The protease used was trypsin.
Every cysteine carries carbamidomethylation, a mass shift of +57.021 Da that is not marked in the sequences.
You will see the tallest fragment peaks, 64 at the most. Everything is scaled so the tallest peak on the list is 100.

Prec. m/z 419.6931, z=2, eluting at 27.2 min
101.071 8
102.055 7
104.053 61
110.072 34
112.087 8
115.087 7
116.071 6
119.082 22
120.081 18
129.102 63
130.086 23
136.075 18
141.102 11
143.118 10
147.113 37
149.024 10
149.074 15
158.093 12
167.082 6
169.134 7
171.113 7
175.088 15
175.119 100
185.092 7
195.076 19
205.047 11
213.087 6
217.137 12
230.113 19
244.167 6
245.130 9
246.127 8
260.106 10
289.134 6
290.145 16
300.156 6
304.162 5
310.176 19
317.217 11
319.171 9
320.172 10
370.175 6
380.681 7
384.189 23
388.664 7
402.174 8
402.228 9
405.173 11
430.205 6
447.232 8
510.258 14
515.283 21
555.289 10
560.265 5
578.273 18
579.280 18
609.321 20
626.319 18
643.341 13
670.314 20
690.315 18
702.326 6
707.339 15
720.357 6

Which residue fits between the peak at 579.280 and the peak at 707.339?
A gap of 128.059 fits glutamine (Q), residue mass 128.059.

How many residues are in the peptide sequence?
7 amino acid residues.

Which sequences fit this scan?
MQM[Oxidation]DGLK
Estimated probability: 95%

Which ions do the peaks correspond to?
y1 (147.11), y3 (317.22), y5 (579.28), y5(2+) (290.15), y6 (707.34), b2 (260.11), y1-18 (129.10), y1-17 (130.09), y5-64 (515.28), y6-64 (643.34), y6-17 (690.32), imm(Q) (101.07), imm(M) (104.05)

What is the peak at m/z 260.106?
m/z 260.106 is labelled b2, which refers to the first 2 residues (MQ), charge 1+.